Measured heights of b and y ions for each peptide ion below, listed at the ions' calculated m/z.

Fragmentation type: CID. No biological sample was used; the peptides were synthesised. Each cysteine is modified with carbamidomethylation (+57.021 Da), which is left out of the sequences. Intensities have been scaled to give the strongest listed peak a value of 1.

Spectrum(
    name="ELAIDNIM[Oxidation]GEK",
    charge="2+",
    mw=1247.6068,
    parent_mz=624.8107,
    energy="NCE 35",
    productMz=np.array([243.134,276.155,297.152,314.171,333.177,354.173,411.687,427.255,468.229,480.212,503.747,542.282,560.289,593.296,656.325,707.339,769.409,822.366,916.444,935.450,973.466,1006.487,1102.509,1119.571]),
    rel_int=np.array([0.06,0.01,0.01,0.10,0.12,0.01,0.01,0.06,0.14,0.14,0.20,0.03,0.02,0.12,0.01,0.22,0.01,1.00,0.03,0.27,0.01,0.27,0.04,0.01]),
    assignment=["b2","y2","y5(2+)","b3","y3","y6(2+)","y7(2+)","b4","y8(2+)","y4","y9(2+)","b5","y10(2+)","y5","b6","y6","b7","y7","b8","y8","b9","y9","b10","y10"]
)

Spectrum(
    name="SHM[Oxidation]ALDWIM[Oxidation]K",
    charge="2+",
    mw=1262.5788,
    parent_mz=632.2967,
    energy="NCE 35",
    productMz=np.array([225.098,278.631,294.148,336.145,372.134,407.232,411.215,429.184,443.171,485.726,520.251,556.255,559.244,588.781,593.312,671.282,708.339,821.423,857.361,892.460,970.445,1039.495,1117.480,1176.554]),
    rel_int=np.array([0.53,0.01,0.12,0.01,0.22,0.07,0.01,0.01,0.14,0.05,0.03,0.24,0.08,0.17,0.69,0.56,0.31,0.21,0.11,0.52,0.24,1.00,0.35,0.01]),
    assignment=["b2","b5(2+)","y2","b6(2+)","b3","y3","y6(2+)","b7(2+)","b4","b8(2+)","y8(2+)","b5","b9(2+)","y9(2+)","y4","b6","y5","y6","b7","y7","b8","y8","b9","y9"]
)

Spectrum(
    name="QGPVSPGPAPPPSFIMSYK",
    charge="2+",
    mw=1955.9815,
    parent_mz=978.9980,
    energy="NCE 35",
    productMz=np.array([310.176,382.208,397.208,469.241,528.249,535.273,566.293,583.799,619.318,623.315,641.333,667.844,696.355,720.367,744.881,788.397,788.401,791.405,875.433,886.458,888.457,914.969,972.486,1069.539,1082.563,1166.591,1169.595,1237.629,1316.663,1334.681,1391.703,1429.747,1488.755,1560.788,1575.788,1647.820,1674.856,1810.883]),
    rel_int=np.array([0.01,0.02,0.03,0.06,0.03,0.01,0.01,0.07,0.01,0.01,0.02,0.03,0.02,0.01,0.64,0.21,0.21,0.20,0.02,0.15,0.02,0.04,0.01,0.06,0.01,1.00,0.02,0.02,0.03,0.16,0.06,0.03,0.66,0.02,0.11,0.01,0.01,0.01]),
    assignment=["y2","b4","y3","b5","y4","y9(2+)","b6","y10(2+)","y11(2+)","b7","y5","y12(2+)","y13(2+)","b8","y14(2+)","y15(2+)","y6","b9","y7","y17(2+)","b10","y18(2+)","y8","y9","b12","y10","b13","y11","b14","y12","y13","b15","y14","b16","y15","b17","y16","b18"]
)

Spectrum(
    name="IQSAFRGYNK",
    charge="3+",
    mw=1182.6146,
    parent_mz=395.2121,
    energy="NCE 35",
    productMz=np.array([131.081,147.113,242.150,261.156,319.174,329.182,352.198,380.709,392.709,424.219,428.227,462.240,471.743,481.241,519.262,535.773,547.287,637.342,703.389,760.410,784.410,855.447,923.473,942.479]),
    rel_int=np.array([0.02,0.01,0.10,0.01,0.01,0.01,0.01,0.01,0.01,0.01,0.03,0.01,1.00,0.01,0.01,0.31,0.01,0.01,0.01,0.01,0.01,0.01,0.01,0.01]),
    assignment=["y2(2+)","y1","b2","y2","y5(2+)","b3","b6(2+)","b7(2+)","y6(2+)","y3","y7(2+)","b8(2+)","y8(2+)","y4","b9(2+)","y9(2+)","b5","y5","b6","b7","y6","y7","b8","y8"]
)

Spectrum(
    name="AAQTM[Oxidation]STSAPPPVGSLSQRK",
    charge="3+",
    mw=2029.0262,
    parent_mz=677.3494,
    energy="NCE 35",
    productMz=np.array([216.140,271.140,303.214,316.198,359.714,372.188,388.225,431.272,486.285,518.305,519.223,534.812,583.338,606.255,618.857,662.373,707.303,712.896,718.421,756.412,775.442,794.335,829.930,865.372,874.510,880.454,942.468,944.483,962.425,971.563,1059.478,1068.616,1156.530,1165.669,1236.706,1255.599,1323.738,1399.652]),
    rel_int=np.array([0.01,0.02,0.01,0.01,0.02,0.04,0.01,0.02,0.02,0.02,0.11,0.05,1.00,0.05,0.41,0.22,0.02,0.28,0.01,0.69,0.01,0.04,0.26,0.11,0.01,0.50,0.01,0.09,0.01,0.01,0.01,0.01,0.01,0.01,0.01,0.01,0.01,0.01]),
    assignment=["y3(2+)","b3","y2","y5(2+)","y6(2+)","b4","y7(2+)","y3","y9(2+)","y4","b5","y10(2+)","y11(2+)","b6","y12(2+)","y13(2+)","b7","y14(2+)","y6","y15(2+)","y7","b8","y16(2+)","b9","y8","y17(2+)","b19(2+)","y18(2+)","b10","y9","b11","y10","b12","y11","y12","b13","y13","b15"]
)

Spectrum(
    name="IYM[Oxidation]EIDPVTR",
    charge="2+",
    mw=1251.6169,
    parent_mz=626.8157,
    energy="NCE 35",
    productMz=np.array([175.119,276.167,277.155,294.161,375.235,415.224,424.190,472.288,488.742,553.233,570.274,587.315,666.317,700.399,781.344,829.441,878.396,976.477,977.465,1078.513,1139.540]),
    rel_int=np.array([0.01,0.04,0.14,0.01,0.01,0.01,0.15,0.66,0.99,0.31,0.40,1.00,0.45,0.40,0.36,0.65,0.02,0.51,0.21,0.05,0.02]),
    assignment=["y1","y2","b2","y5(2+)","y3","y7(2+)","b3","y4","y8(2+)","b4","y9(2+)","y5","b5","y6","b6","y7","b7","y8","b8","b9","y9"]
)

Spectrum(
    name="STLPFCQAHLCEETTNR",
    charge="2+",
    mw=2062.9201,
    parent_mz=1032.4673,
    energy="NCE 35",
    productMz=np.array([289.162,302.171,390.210,399.224,491.257,511.732,546.292,578.284,580.262,615.780,620.300,658.300,706.323,749.342,759.825,787.342,833.359,834.381,837.866,881.885,888.390,905.419,909.373,938.427,945.411,1022.457,1042.477,1155.562,1159.516,1230.553,1315.592,1358.612,1444.635,1518.642,1573.677,1665.711,1674.725,1762.764,1775.773,1875.848,1889.816]),
    rel_int=np.array([0.01,0.01,0.01,0.01,0.05,0.01,0.01,0.01,0.01,0.01,0.05,0.01,0.01,0.03,0.05,0.01,0.03,0.01,0.01,1.00,0.01,0.01,0.16,0.13,0.01,0.11,0.02,0.08,0.19,0.09,0.02,0.04,0.03,0.04,0.03,0.02,0.01,0.03,0.01,0.01,0.01]),
    assignment=["y2","b3","y3","b4","y4","y8(2+)","b5","b10(2+)","y9(2+)","y10(2+)","y5","b11(2+)","b6","y6","y12(2+)","b13(2+)","y13(2+)","b7","b14(2+)","y14(2+)","b15(2+)","b8","y7","y15(2+)","b16(2+)","y8","b9","b10","y9","y10","b11","y11","b12","y12","b13","y13","b14","y14","b15","y15","b16"]
)

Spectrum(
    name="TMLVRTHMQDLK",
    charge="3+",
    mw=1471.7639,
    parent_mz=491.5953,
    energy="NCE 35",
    productMz=np.array([147.113,188.116,233.095,252.145,260.197,301.178,317.665,346.180,375.224,386.195,420.231,436.718,445.248,485.752,503.282,514.769,549.781,564.303,601.349,607.294,620.845,634.323,663.836,686.365,702.397,771.382,839.456,872.429,970.496]),
    rel_int=np.array([0.01,0.01,0.04,0.01,0.27,0.01,0.01,0.02,0.01,0.01,0.02,0.01,0.05,0.05,0.01,0.02,0.01,0.09,0.01,1.00,0.58,0.02,0.03,0.04,0.01,0.01,0.01,0.01,0.01]),
    assignment=["y1","y3(2+)","b2","y4(2+)","y2","b5(2+)","y5(2+)","b3","y3","y6(2+)","b7(2+)","y7(2+)","b4","b8(2+)","y4","y8(2+)","b9(2+)","y9(2+)","b5","b10(2+)","y10(2+)","y5","b11(2+)","y11(2+)","b6","y6","b7","y7","b8"]
)

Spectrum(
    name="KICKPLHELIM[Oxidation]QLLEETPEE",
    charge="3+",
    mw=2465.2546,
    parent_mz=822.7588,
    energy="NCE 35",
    productMz=np.array([242.186,277.103,314.186,374.156,402.217,439.257,475.203,530.312,560.321,604.246,616.863,627.365,690.381,733.289,740.449,754.410,810.952,846.373,863.914,867.494,877.508,920.456,932.015,959.457,996.536,1006.550,1047.060,1087.515,1095.587,1119.634,1160.108,1169.587,1232.718,1234.551,1347.635,1379.754,1460.719,1507.812,1589.761,1620.896,1726.820]),
    rel_int=np.array([0.01,0.01,0.01,0.16,0.01,0.01,0.05,0.01,0.01,0.02,0.03,0.02,0.03,0.04,0.13,0.03,0.15,0.03,0.01,0.13,0.01,0.01,0.11,0.01,0.23,0.02,1.00,0.02,0.06,0.01,0.17,0.07,0.01,0.01,0.01,0.01,0.01,0.01,0.01,0.01,0.01]),
    assignment=["b2","y2","b5(2+)","y3","b3","b7(2+)","y4","b4","b9(2+)","y5","b10(2+)","b5","b11(2+)","y6","b6","b12(2+)","b13(2+)","y7","y14(2+)","b14(2+)","b7","y15(2+)","b15(2+)","y8","b16(2+)","b8","b17(2+)","y9","b18(2+)","b9","b19(2+)","y19(2+)","b10","y10","y11","b11","y12","b12","y13","b13","y14"]
)

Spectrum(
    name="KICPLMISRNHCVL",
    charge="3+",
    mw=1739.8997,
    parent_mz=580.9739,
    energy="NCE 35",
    productMz=np.array([231.170,242.186,250.138,306.681,372.201,391.201,402.217,428.743,443.222,472.259,499.764,528.260,550.309,565.284,607.331,612.354,621.826,642.303,670.352,675.860,743.394,750.368,755.876,798.404,805.410,806.910,856.478,885.436,943.510,998.520,1129.561,1213.654,1242.645,1339.697,1499.728]),
    rel_int=np.array([0.05,0.05,0.01,0.01,0.02,0.08,0.04,0.03,0.04,0.03,0.06,1.00,0.10,0.10,0.10,0.05,0.06,0.02,0.39,0.77,0.11,0.98,0.61,0.16,0.42,0.80,0.02,0.12,0.02,0.03,0.02,0.01,0.01,0.01,0.01]),
    assignment=["y2","b2","b4(2+)","b5(2+)","b6(2+)","y3","b3","b7(2+)","y7(2+)","b8(2+)","y8(2+)","y4","b9(2+)","y9(2+)","b10(2+)","b5","y10(2+)","y5","y11(2+)","b11(2+)","b6","y12(2+)","b12(2+)","y6","b13(2+)","y13(2+)","b7","y7","b8","y8","y9","b10","y10","y11","y12"]
)

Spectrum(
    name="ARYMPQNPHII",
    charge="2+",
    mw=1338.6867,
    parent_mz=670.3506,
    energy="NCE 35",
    productMz=np.array([228.146,245.186,297.174,310.155,361.203,374.184,382.245,391.209,431.205,475.250,479.298,522.249,548.261,593.341,604.803,619.302,721.399,747.361,818.452,861.404,949.492,958.456,1095.515,1112.556,1208.599]),
    rel_int=np.array([0.01,0.01,0.01,0.01,0.01,0.01,0.02,0.01,0.03,0.01,0.10,0.12,1.00,0.02,0.80,0.01,0.01,0.05,0.10,0.27,0.01,0.01,0.04,0.01,0.01]),
    assignment=["b2","y2","y5(2+)","b5(2+)","y6(2+)","b6(2+)","y3","b3","b7(2+)","y8(2+)","y4","b4","b9(2+)","y5","b10(2+)","b5","y6","b6","y7","b7","y8","b8","b9","y9","b10"]
)

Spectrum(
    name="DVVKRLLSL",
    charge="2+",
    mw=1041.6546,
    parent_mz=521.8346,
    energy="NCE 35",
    productMz=np.array([215.103,219.134,299.687,301.205,314.171,332.218,356.229,365.253,412.771,414.787,442.266,445.302,456.287,464.321,598.367,601.403,711.451,729.498,824.535,828.567,911.567,927.635]),
    rel_int=np.array([0.37,0.23,0.02,0.01,0.08,0.02,0.04,0.06,0.19,1.00,0.26,0.03,0.42,0.83,0.17,0.34,0.11,0.54,0.26,0.40,0.05,0.01]),
    assignment=["b2","y2","b5(2+)","y5(2+)","b3","y3","b6(2+)","y6(2+)","b7(2+)","y7(2+)","b4","y4","b8(2+)","y8(2+)","b5","y5","b6","y6","b7","y7","b8","y8"]
)

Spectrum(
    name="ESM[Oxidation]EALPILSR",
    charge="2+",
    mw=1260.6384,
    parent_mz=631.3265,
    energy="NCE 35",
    productMz=np.array([217.082,262.151,293.190,349.732,364.117,375.235,385.250,488.319,493.160,523.289,564.197,566.805,585.372,677.281,698.456,769.493,774.334,887.418,898.536,1000.502,1045.571,1087.534,1132.603]),
    rel_int=np.array([0.01,0.05,0.01,0.01,0.02,0.08,0.01,0.02,0.03,0.06,0.06,0.03,1.00,0.12,0.25,0.10,0.01,0.02,0.06,0.02,0.01,0.01,0.01]),
    assignment=["b2","y2","y5(2+)","y6(2+)","b3","y3","y7(2+)","y4","b4","y9(2+)","b5","y10(2+)","y5","b6","y6","y7","b7","b8","y8","b9","y9","b10","y10"]
)